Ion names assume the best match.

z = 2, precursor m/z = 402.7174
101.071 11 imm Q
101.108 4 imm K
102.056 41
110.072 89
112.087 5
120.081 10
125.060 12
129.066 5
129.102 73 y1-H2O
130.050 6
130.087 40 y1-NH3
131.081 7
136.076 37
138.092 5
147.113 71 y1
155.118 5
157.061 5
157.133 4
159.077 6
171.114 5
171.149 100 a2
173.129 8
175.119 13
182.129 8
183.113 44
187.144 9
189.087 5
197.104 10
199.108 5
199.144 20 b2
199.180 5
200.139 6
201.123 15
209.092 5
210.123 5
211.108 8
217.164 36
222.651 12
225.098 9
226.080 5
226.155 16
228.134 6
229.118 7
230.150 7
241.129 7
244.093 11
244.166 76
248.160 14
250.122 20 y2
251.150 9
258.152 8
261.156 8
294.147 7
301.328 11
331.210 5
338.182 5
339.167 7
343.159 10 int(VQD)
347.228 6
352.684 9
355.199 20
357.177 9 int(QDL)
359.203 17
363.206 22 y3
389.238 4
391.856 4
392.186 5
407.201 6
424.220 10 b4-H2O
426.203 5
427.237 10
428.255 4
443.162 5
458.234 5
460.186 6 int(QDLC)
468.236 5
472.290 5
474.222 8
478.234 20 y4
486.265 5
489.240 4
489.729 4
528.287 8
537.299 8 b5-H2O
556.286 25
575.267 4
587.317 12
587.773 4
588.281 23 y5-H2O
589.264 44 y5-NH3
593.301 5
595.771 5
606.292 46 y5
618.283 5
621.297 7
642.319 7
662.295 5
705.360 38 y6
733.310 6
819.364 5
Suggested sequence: VVQDLCK
Confidence in the match: high, 99%
Modifications: none; Calculated mass: 803.4211 Da; Precursor mass error: -1.1 ppm; Intensity explained: 40%; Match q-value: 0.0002; Species: Mus musculus; Precursor neutral mass: 803.420 Da

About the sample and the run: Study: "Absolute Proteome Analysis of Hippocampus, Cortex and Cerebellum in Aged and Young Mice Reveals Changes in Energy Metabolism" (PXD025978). Organism: Mus musculus. Conditions of this sample: strain: C57BL/10J; extract: SDS lysate, MED FASP LysC and trypsin digest. Protease used: trypsin. Spectra were acquired by HCD fragmentation; the instrument was Q Exactive HF.